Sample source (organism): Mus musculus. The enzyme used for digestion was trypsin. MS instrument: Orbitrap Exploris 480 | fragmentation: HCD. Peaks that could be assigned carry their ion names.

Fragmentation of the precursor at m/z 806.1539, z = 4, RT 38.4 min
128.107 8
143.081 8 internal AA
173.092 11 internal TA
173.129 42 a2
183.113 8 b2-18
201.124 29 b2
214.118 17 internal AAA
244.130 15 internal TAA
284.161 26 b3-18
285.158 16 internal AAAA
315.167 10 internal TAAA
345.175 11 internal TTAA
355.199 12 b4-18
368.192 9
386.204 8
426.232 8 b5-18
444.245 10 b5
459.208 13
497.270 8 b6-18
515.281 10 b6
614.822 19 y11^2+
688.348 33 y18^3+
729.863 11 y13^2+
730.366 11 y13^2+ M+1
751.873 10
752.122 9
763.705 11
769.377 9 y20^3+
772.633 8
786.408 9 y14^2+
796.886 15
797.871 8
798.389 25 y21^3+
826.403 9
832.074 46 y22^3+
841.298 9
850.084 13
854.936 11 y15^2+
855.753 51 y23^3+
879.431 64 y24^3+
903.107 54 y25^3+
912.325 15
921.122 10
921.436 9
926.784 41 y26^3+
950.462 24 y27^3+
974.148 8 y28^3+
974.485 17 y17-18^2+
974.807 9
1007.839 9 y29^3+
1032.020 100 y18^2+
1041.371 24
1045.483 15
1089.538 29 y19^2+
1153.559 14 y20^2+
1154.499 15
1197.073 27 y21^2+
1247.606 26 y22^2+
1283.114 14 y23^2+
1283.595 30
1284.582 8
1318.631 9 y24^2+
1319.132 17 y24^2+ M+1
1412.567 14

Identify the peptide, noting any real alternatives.
VTTAAAAAATSQDPEQHLTELREPASGTNQR (confident, 99%)

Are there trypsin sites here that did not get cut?
It contains 1, located after R22.

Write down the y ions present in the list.
y11, y13, y14, y15, y18, y19, y20, y21, y22, y23, y24, y25, y26, y27, y28 and y29.

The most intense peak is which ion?
Identity of m/z 1032.020: y18^2+ - the last 18 residues (PEQHLTELREPASGTNQR), charge 2+.